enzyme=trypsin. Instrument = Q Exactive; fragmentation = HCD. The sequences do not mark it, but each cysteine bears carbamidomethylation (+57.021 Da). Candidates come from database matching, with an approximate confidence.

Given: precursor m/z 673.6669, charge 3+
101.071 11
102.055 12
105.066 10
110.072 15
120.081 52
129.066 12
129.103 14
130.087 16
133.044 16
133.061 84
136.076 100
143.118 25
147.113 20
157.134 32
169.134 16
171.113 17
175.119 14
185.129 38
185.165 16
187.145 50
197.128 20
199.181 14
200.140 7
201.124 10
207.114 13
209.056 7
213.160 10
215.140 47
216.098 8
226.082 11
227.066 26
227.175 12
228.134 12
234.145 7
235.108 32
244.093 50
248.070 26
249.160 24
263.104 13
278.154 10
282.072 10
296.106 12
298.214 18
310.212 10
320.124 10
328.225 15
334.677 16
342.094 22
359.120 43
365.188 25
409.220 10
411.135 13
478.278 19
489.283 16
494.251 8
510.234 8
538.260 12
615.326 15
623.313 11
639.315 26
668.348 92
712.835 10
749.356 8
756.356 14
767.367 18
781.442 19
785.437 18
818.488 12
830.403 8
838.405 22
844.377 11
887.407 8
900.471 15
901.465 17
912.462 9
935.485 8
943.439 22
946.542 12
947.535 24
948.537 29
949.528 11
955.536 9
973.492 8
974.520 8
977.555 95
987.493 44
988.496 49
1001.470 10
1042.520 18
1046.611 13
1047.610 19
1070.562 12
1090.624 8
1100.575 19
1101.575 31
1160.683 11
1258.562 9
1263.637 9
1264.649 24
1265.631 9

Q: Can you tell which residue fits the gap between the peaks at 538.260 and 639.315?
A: Gap: 101.055 | Match: threonine (T) | Residue mass: 101.048

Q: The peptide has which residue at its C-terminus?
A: Arginine (R).

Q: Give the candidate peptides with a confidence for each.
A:
* AVSYNILADAYAQTEFSR	very high

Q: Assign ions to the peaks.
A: immonium Q (101.071), immonium E (102.055), immonium F (120.081), immonium Y (136.076), a2 (143.118), b2 (171.113), y1 (175.119), y3 (409.220), y4 (538.260), y5 (639.315), y6-H2O (749.356), y6 (767.367), y7 (838.405), y8 (1001.470), y11 (1258.562)

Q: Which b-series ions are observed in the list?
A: b2.